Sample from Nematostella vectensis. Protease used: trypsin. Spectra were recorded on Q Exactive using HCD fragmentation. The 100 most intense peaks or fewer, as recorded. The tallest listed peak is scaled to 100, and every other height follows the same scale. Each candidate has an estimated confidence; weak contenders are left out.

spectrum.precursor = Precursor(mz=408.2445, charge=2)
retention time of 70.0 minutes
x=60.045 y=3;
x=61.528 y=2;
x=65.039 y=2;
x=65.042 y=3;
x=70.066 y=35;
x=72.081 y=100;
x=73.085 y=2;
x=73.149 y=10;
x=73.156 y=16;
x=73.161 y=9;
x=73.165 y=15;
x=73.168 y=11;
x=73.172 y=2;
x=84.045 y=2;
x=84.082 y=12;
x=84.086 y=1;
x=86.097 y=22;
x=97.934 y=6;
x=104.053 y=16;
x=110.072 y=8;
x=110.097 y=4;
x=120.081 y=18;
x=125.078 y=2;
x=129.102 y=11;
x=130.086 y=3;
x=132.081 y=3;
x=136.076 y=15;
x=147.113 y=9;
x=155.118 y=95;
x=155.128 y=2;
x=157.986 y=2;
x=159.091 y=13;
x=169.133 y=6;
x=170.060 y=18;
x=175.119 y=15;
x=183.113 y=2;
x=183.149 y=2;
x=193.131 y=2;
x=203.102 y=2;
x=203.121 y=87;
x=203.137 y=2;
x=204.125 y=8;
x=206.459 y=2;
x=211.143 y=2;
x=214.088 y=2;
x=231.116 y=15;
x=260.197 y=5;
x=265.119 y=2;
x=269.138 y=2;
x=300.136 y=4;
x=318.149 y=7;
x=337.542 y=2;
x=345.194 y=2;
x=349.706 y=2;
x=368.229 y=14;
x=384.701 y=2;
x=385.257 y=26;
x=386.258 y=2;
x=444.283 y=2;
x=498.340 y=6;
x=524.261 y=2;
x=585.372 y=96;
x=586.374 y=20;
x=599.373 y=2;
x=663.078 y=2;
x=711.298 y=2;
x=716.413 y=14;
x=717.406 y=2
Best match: VMSLPIR (99%)
Chemical formula: C36H66N10O9S
Monoisotopic mass: 814.4735 Da
Mass error: +1.2 ppm
Intensity explained: 60%
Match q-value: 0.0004
Protein match: Vitellogenin (NEMVEDRAFT_v1g205229, A7S177)
Location: 1295-1301
Residues whose order the peaks leave open: P5-I6
Annotated peaks: imm(V) at 72.081; y5 at 585.372; a2 at 203.121; imm(P) at 70.066; y3 at 385.257; imm(L/I) at 86.097; y5 isotope at 586.374; imm(M) at 104.053; b2 at 231.116; y1 at 175.119; y3-NH3 at 368.229; y6 at 716.413; a2 isotope at 204.125; b3 at 318.149; y4 at 498.340; b3-H2O at 300.136; imm(S) at 60.045; internal LP at 211.143; internal LP-CO at 183.149; imm(V) isotope at 73.085; y6-H2O 2+ at 349.706; y3 isotope at 386.258